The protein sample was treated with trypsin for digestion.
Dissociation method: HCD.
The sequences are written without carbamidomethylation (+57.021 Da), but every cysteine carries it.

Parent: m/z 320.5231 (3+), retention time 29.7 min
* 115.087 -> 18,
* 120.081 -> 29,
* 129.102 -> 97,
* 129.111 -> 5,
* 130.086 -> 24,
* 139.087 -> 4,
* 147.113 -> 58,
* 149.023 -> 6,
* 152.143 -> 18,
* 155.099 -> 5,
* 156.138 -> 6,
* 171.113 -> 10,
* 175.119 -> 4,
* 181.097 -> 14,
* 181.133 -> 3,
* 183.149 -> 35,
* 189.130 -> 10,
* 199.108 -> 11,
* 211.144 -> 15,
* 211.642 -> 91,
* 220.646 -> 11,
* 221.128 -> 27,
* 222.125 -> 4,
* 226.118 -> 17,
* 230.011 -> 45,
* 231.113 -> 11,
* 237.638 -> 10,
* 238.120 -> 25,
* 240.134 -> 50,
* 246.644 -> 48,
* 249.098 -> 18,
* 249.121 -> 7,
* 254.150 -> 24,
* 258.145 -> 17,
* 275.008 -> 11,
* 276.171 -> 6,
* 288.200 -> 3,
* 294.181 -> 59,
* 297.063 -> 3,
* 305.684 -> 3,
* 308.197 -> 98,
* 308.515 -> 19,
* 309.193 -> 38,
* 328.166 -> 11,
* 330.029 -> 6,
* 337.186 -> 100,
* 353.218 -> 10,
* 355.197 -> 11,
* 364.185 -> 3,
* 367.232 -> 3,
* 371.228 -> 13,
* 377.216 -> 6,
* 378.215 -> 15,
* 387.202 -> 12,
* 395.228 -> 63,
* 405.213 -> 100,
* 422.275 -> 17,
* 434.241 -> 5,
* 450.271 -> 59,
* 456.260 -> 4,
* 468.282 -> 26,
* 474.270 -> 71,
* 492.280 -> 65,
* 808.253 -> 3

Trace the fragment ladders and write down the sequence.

A neutral mass of 958.547 Da follows from the precursor at m/z 320.5231 with charge 3+.

With water plus a proton (19.018) as the starting point, the y ladder from the C-terminus reads:
y1 147.113: +128.095 = K
y2 294.181: +147.068 = F
y3 395.228: +101.047 = T
y4 492.280: +97.052 = P
From the last y ion to the whole peptide (MH+): 467.27 = a gap, left open

b series, N-terminal residue first, counted from a proton (1.007):
b2 258.145: +257.138 = perhaps E + K, or R + T (order unknown)
b3 355.197: +97.052 = P
b4 468.282: +113.085 = L/I

These singly charged ions give only part of the sequence: <gap 257.138>PLPTFK. Read L as L or I.

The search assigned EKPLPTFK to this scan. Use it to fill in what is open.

The gap of 257.138 is EK, calculated 257.138.
Calculated mass 958.549 Da; observed 958.547 Da.

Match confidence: high, 99%
Peak identities: 120.081: F immonium; 129.102: y1-H2O; 130.086: y1-NH3; 147.113: y1; 171.113: int PT-CO; 181.097: int PT-H2O; 183.149: int PL-CO; 199.108: int PT; 211.144: int PL; 237.638: y4-H2O++; 240.134: b2-H2O; 246.644: y4++; 258.145: b2; 276.171: y2-H2O; 294.181: y2; 308.197: int PLP; 337.186: b3-H2O; 355.197: b3; 377.216: y3-H2O; 395.228: y3; 450.271: b4-H2O; 468.282: b4; 474.270: y4-H2O; 492.280: y4